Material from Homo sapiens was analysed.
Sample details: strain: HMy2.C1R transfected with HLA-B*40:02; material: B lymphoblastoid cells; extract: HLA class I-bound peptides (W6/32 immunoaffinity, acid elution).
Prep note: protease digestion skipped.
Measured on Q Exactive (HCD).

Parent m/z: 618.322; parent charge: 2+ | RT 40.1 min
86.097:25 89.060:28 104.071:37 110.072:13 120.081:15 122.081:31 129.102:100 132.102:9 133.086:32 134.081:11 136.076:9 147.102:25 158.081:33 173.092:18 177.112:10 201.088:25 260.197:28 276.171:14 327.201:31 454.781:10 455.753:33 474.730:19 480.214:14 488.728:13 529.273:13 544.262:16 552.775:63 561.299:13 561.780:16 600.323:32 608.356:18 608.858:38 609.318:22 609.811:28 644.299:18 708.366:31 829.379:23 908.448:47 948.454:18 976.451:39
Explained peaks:
86.097,L/I immonium
120.081,F immonium
132.102,y1
260.197,y2
480.214,b8-NH3++
488.728,b8++
529.273,b4
544.262,b9-NH3++
552.775,b9++
609.318,precursor-H2O++
609.811,precursor-NH3++
644.299,b5
829.379,b7
948.454,a8
976.451,b8
Rank 1: REKDDANFKL
Conf.: high, 99%
Mods: none
Theoretical neutral mass: 1234.6306 Da
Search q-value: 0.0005
Order not fixed by the main ion series: R1-D4, A6-N7